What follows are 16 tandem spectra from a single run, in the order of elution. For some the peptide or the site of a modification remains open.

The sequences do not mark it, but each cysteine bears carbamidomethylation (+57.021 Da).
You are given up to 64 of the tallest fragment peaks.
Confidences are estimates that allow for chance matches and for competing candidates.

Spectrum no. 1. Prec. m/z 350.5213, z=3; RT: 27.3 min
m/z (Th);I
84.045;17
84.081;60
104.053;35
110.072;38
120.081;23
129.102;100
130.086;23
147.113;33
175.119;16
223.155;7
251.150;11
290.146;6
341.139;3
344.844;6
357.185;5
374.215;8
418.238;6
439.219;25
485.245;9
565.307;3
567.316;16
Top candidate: REAQFKDR
Probability: 0.99
Formula: C44H72N16O14
Monoisotopic mass: 1048.5414 Da
Protein: enoyl-CoA hydratase (PP_2217, Q88KS2)
Fragment annotation:
mz,ion
175.119,y1
290.146,y2
418.238,y3
565.307,y4
357.185,b3
485.245,b4
344.844,precursor-NH3^3
84.045,E-H2O immonium
84.081,K-NH3 immonium
120.081,F immonium

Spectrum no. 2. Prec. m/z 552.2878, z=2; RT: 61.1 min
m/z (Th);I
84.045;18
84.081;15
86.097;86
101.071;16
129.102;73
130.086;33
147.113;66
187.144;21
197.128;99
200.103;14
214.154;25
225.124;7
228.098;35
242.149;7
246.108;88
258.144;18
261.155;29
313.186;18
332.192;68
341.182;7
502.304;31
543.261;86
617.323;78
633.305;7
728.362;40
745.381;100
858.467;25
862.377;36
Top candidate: SGTLQDAVANK
Probability: 0.99
Formula: C45H78N14O18
Monoisotopic mass: 1102.5619 Da
Protein: Methionine--tRNA ligase (metG, Q88NV7)
Fragment annotation:
mz,ion
147.113,y1
261.155,y2
332.192,y3
502.304,y5
617.323,y6
745.381,y7
858.467,y8
246.108,b3
129.102,y1-H2O
130.086,y1-NH3
728.362,y7-NH3
228.098,b3-H2O
341.182,b4-H2O
214.154,LQ-CO internal
242.149,LQ internal
84.045,Q-NH3 immonium
84.081,K-NH3 immonium
86.097,L/I immonium
101.071,Q immonium

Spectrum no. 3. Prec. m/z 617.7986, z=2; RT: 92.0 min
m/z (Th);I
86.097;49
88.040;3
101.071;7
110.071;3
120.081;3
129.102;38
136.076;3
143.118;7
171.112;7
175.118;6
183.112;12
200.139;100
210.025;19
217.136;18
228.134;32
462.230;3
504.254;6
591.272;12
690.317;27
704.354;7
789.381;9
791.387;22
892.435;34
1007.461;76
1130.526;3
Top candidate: NLDTSLEESAR
Probability: 0.99
Formula: C49H83N15O22
Monoisotopic mass: 1233.5837 Da
Protein: Iron ABC transporter, permease protein (PP_4882, Q88DE4)
Fragment annotation:
mz,ion
175.118,y1
462.230,y4
591.272,y5
704.354,y6
791.387,y7
892.435,y8
1007.461,y9
228.134,b2
200.139,a2
86.097,L/I immonium
88.040,D immonium

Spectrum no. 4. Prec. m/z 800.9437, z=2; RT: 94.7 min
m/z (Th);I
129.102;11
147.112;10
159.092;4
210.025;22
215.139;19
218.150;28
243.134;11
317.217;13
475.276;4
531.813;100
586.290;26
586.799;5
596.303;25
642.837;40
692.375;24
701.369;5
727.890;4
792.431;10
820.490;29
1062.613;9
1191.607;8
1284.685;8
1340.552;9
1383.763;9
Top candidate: KLRDEAGGSAWLVAK
Probability: 0.90
Formula: C71H117N21O21
Monoisotopic mass: 1599.8733 Da
Protein: Pyruvate kinase (pykA, Q88N54)
Fragment annotation:
mz,ion
147.112,y1
218.150,y2
317.217,y3
586.290,b11^2
1284.685,b12
642.837,b12^2
1383.763,b13
692.375,b13^2
727.890,b14^2
129.102,y1-H2O
792.431,precursor-NH3^2
159.092,W immonium

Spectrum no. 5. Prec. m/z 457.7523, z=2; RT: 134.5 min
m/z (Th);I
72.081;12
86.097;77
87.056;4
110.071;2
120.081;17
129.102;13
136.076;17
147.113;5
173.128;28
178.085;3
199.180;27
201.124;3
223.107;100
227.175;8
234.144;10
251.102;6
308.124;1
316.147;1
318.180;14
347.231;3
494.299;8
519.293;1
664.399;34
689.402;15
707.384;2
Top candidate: SYGIFLSK
Probability: 0.99
Formula: C44H67N9O12
Monoisotopic mass: 913.4909 Da
Protein: Hydroxycinnamic acid degradation regulator (PP_3359, Q88HJ7)
Fragment annotation:
mz,ion
147.113,y1
234.144,y2
347.231,y3
494.299,y4
664.399,y6
251.102,b2
308.124,b3
129.102,y1-H2O
223.107,a2
173.128,LS-CO internal
201.124,LS internal
318.180,GIF internal
86.097,L/I immonium
120.081,F immonium
136.076,Y immonium

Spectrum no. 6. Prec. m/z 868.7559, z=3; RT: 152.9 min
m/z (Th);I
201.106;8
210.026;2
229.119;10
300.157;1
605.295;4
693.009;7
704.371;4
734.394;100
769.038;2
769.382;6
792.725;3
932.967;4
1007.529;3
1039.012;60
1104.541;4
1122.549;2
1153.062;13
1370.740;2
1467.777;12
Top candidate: LDAPMPDCAGVGAVKDGFVVTSGQGR
Probability: 0.90
Formula: C110H178N32O37S2
Monoisotopic mass: 2603.2472 Da
Protein: DUF1513 domain-containing protein (PP_0908, Q88PE2)
Fragment annotation:
mz,ion
605.295,y6
704.371,y7
1007.529,y10
1122.549,y11
932.967,y19^2
1039.012,y21^2
1104.541,y22^2
1153.062,y23^2
769.038,y23^3
792.725,y24^3
229.119,b2
300.157,b3

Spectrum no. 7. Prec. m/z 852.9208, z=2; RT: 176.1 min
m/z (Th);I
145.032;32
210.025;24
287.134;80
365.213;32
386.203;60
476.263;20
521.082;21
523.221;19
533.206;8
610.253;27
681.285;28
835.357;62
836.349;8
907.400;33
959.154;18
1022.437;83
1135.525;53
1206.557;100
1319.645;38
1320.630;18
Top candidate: SAQVIAIDAMGGDFGPR
Probability: 0.90
Formula: C73H117N21O24S
Monoisotopic mass: 1703.8301 Da
Protein: Phosphate acyltransferase (plsX, Q88LL8)
Fragment annotation:
mz,ion
476.263,y4
907.400,y9
1022.437,y10
1135.525,y11
1206.557,y12
1319.645,y13
287.134,b3
386.203,b4

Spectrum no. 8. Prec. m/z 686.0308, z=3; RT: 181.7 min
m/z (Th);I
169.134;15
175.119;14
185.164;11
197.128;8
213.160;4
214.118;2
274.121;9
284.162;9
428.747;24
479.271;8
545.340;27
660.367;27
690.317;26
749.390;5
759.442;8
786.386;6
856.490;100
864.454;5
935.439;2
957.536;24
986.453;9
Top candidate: ICTPLGSAEGLTPVDGVTLR
Probability: 0.90
Formula: C88H150N24O30S
Monoisotopic mass: 2055.0670 Da
Protein: D-2-hydroxyglutarate dehydrogenase (ydiJ, Q88EH0)
Fragment annotation:
mz,ion
175.119,y1
545.340,y5
660.367,y6
759.442,y7
856.490,y8
428.747,y8^2
957.536,y9
479.271,y9^2
274.121,b2
986.453,b10
169.134,PV-CO internal
197.128,PV internal

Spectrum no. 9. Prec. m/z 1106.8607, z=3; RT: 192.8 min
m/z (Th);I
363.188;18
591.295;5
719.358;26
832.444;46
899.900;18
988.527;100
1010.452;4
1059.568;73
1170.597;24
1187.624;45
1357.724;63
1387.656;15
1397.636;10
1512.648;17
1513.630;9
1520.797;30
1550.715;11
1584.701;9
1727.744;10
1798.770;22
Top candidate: LTQDSPGASRDTDYGYAYGLQAGVIQDITDK
Probability: 0.90
Formula: C143H220N38O53
Monoisotopic mass: 3317.5688 Da
Protein: Outer membrane protein H1 (oprH, Q88NM2)
Fragment annotation:
mz,ion
363.188,y3
591.295,y5
719.358,y6
832.444,y7
988.527,y9
1059.568,y10
1187.624,y11
1357.724,y13
1520.797,y14
1387.656,y26^2
1727.744,b16
1798.770,b17
899.900,b17^2
1170.597,y11-NH3

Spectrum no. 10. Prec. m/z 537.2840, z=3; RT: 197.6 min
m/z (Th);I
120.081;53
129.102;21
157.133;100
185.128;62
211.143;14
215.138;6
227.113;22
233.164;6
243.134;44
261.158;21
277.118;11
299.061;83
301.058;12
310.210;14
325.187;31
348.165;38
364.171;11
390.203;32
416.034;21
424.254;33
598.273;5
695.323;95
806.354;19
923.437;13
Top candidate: ALLEFLVEPAYHHA
Probability: 0.90
Formula: C77H112N18O20
Monoisotopic mass: 1608.8300 Da
Protein: Ornithine carbamoyltransferase (argF, Q88NX4)
Fragment annotation:
mz,ion
227.113,y2
364.171,y3
598.273,y5
695.323,y6
348.165,y6^2
923.437,y8
185.128,b2
806.354,y7-H2O
157.133,a2
215.138,LE-CO internal
233.164,FL-CO internal
243.134,LE internal
261.158,FL internal
277.118,EF internal
390.203,LEF internal
120.081,F immonium

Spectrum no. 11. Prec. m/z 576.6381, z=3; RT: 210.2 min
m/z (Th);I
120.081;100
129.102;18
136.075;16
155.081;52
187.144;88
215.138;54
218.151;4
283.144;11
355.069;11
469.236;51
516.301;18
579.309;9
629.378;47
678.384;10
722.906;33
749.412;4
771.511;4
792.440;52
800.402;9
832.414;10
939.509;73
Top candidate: KQYPDSLFAVVFDAK
Probability: 0.90
Formula: C82H122N18O23
Monoisotopic mass: 1726.8930 Da
Protein: DNA polymerase I (polA, Q88RK6)
Fragment annotation:
mz,ion
218.151,y2
579.309,y5
678.384,y6
749.412,y7
800.402,y14^2
832.414,b7
129.102,y1-H2O
120.081,b2-H2O^2
136.075,Y immonium

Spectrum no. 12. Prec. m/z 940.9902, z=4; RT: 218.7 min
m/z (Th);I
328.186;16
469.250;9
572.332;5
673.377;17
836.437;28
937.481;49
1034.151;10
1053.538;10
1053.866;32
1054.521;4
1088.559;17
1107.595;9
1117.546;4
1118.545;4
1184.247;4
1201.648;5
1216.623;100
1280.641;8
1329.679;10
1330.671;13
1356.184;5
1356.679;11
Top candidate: LVDFKPGTTEIQPALAERWDISADGLTYTFHLR
Probability: 0.90
Formula: C172H262N44O51
Monoisotopic mass: 3759.9261 Da
Protein: Dipeptide ABC transporter-periplasmic binding protein (dppA-I, Q88PG8)
Fragment annotation:
mz,ion
572.332,y4
673.377,y5
836.437,y6
937.481,y7
469.250,y7^2
1107.595,y9
1216.623,y21^2
1280.641,y22^2
1053.538,y28^3
328.186,b3
1088.559,b10
1201.648,b11
1329.679,b12
1356.184,b25^2
1053.866,y28^3 13C
1330.671,b12 13C
1356.679,b25^2 13C

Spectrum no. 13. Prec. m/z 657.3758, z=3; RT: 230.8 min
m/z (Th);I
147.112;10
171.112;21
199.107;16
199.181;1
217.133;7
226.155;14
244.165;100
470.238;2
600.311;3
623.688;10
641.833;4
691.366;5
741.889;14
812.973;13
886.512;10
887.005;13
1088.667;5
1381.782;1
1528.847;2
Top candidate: TPFGGTIAHGFLTLSLIPK
Probability: 0.90
Formula: C94H148N22O24
Monoisotopic mass: 1969.1037 Da
Protein: MaoC domain protein (PP_4817, Q88DK8)
Fragment annotation:
mz,ion
147.112,y1
244.165,y2
1088.667,y10
812.973,y16^2
886.512,y17^2
623.688,y18^3
199.107,b2
470.238,b10^2
600.311,b12^2
226.155,y2-H2O
641.833,b13-H2O^2
741.889,b15-H2O^2
171.112,a2

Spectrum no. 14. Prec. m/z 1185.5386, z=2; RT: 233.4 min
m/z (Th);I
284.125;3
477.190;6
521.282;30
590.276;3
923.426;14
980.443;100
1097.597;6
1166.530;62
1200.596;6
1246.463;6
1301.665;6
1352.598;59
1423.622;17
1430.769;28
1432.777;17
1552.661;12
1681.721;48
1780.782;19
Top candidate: IEEFAVEEAWWGSEADGFAAR
Probability: 0.90
Formula: C108H148N26O35
Monoisotopic mass: 2369.0600 Da
Protein: site-specific DNA-methyltransferase (adenine-specific) (hsdM, Q88DS8)
Fragment annotation:
mz,ion
521.282,y5
923.426,y9
980.443,y10
1166.530,y11
1352.598,y12
1423.622,y13
1552.661,y14
1681.721,y15
1780.782,y16
590.276,b5

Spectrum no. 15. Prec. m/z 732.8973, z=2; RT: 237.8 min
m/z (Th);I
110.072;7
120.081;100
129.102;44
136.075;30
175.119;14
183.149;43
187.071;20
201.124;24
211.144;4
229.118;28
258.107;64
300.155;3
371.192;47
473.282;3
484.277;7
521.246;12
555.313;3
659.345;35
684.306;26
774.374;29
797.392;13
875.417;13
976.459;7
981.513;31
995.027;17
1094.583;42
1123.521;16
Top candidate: DAAIIALLYGTGMR
Probability: 0.75
Lower-ranked matches: DAALIALLYGTGMR (0.10); DAAILALLYGTGMR (0.10)
Leucine and isoleucine cannot be told apart here.
Fragment annotation for the leading candidate:
mz,ion
175.119,y1
521.246,y5
684.306,y6
797.392,y7
981.513,y9
1094.583,y10
187.071,b2
258.107,b3
371.192,b4
484.277,b5
555.313,b6
136.075,Y immonium

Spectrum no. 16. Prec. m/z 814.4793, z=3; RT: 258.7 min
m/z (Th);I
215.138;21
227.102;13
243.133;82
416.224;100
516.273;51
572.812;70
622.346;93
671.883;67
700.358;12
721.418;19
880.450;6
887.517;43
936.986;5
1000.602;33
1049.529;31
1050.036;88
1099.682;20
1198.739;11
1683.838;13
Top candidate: IAVHRPQGGDLVVVLSVIDNLVK
Probability: 0.90
Formula: C110H189N31O31
Monoisotopic mass: 2440.4166 Da
Protein: N-acetyl-gamma-glutamyl-phosphate reductase 1 (argC1, Q88QQ6)
Fragment annotation:
mz,ion
887.517,y8
1000.602,y9
1099.682,y10
1198.739,y11
516.273,b10^2
572.812,b11^2
622.346,b12^2
671.883,b13^2
721.418,b14^2

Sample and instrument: Organism of origin: Pseudomonas putida KT2440. Sample conditions: strain: PaW85 (KT2440 isogenic); material: whole cells; genotype: truA deletion; medium: M9 glucose + casamino acids; time: mid-log phase. For digestion, trypsin was used. Recorded on LTQ Orbitrap XL.